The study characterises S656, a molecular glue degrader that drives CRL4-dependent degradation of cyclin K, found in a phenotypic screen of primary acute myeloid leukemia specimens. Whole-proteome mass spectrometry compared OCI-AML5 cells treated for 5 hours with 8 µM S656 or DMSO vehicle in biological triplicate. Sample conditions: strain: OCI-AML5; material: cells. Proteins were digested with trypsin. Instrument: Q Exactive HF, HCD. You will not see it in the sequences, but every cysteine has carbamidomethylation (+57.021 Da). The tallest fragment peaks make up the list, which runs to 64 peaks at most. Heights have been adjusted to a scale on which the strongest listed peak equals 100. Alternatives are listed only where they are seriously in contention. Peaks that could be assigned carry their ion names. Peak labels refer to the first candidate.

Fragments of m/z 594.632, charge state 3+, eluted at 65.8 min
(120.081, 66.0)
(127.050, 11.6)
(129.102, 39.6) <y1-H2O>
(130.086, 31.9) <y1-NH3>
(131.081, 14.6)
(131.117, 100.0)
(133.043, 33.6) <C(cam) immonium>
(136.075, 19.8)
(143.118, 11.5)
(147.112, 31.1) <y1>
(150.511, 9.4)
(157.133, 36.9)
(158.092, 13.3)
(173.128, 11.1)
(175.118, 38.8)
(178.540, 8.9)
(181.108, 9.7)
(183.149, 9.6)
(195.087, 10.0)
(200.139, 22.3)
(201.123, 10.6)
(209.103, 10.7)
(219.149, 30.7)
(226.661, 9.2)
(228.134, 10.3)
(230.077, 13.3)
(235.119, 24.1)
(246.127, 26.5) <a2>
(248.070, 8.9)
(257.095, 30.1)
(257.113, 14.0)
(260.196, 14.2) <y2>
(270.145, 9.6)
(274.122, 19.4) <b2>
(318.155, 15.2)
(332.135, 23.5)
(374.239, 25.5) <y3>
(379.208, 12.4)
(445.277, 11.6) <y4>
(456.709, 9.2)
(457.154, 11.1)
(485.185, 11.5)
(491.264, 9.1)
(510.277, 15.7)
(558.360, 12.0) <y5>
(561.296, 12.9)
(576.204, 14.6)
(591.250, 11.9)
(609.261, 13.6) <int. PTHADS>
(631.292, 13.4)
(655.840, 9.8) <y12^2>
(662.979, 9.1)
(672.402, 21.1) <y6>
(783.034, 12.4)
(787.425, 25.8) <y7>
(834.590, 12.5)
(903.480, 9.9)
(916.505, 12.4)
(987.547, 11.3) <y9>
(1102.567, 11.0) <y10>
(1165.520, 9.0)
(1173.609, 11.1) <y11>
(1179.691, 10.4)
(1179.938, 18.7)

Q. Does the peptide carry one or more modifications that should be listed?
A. Yes. Reportable: deamidation on N10.

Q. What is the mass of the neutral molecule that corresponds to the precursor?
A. Subtract 1.00728 from the m/z and multiply the result by 3: 1780.874 Da.

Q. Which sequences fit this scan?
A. LCPTHADSLN[Deamidated]NLANIK (95%)